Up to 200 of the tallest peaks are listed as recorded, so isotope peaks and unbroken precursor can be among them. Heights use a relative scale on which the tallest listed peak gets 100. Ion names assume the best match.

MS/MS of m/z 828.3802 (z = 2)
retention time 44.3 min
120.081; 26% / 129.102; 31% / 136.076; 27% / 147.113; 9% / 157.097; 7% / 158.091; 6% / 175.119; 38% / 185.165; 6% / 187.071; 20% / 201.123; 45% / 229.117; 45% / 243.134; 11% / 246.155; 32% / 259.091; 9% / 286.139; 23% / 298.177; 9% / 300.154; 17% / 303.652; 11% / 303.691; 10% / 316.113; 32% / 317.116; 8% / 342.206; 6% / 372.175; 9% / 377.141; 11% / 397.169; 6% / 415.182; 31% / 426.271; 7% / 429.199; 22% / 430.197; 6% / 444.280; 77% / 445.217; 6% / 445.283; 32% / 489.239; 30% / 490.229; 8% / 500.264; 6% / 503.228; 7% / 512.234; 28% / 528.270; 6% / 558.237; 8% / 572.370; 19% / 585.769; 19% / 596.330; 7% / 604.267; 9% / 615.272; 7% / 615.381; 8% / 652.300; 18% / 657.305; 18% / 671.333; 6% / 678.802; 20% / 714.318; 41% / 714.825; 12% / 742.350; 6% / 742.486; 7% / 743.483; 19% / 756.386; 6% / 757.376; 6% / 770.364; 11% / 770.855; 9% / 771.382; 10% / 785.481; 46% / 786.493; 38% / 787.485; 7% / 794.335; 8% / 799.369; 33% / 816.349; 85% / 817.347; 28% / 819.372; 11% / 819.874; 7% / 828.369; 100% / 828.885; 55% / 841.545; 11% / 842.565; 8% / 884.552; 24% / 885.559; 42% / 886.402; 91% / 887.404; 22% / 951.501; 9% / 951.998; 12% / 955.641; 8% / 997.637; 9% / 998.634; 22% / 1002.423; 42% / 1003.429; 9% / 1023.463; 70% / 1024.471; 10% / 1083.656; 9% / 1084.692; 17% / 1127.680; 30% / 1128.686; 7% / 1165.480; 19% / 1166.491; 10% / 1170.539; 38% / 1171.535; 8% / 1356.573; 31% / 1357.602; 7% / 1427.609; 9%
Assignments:
175.119 y(1)+ +R
489.239 y(4)+ +NAE
652.300 y(5)+ +Y
799.369 y(6)+ +F
886.402 y(7)+ +S
1023.463 y(8)+ +H
512.234 y(8)++
1170.539 y(9)+ +F
585.769 y(9)++
1356.573 y(11)+ +GE
678.802 y(11)++
1427.609 y(12)+ +A
714.318 y(12)++
770.855 y(13)++ +L
229.117 b(2)+ +DL
300.154 b(3)+ +A
429.199 b(8)++
158.091 y(1)-NH3+
503.228 y(8)-H2O++
615.272 b(6)-H2O+
201.123 a(2)+
819.372 precursor-H2O++
828.369 precursor++
187.071 int(GE)
120.081 imm F
136.076 imm Y
714.825 y(12)++ isotope
819.874 precursor-H2O++ isotope
887.404 y(7)+ isotope
1024.471 y(8)+ isotope
1171.535 y(9)+ isotope
Call: DLAGEFHSFYNAER (confidence 99%)
Mods: none | Molecular formula: C74H102N20O24 | Error: +5.0 ppm | Backbone bonds with an ion: 10 of 13 | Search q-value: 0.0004 | Residues the ladder does not order: G4-E5, N11-E13

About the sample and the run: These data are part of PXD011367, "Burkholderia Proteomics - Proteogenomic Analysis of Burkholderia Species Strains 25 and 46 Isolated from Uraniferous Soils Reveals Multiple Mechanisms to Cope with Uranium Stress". Derived from Burkholderia sp. H5.7(2011). Conditions of this sample: strain: SRS-46; genome: SAMN08567954; material: cells; treatment: uranyl nitrate; dose: 1000 µM uranium; time: 1 day; medium: 4 M medium with 0.04% yeast extract. The protease used was trypsin. Instrument of acquisition: Q Exactive.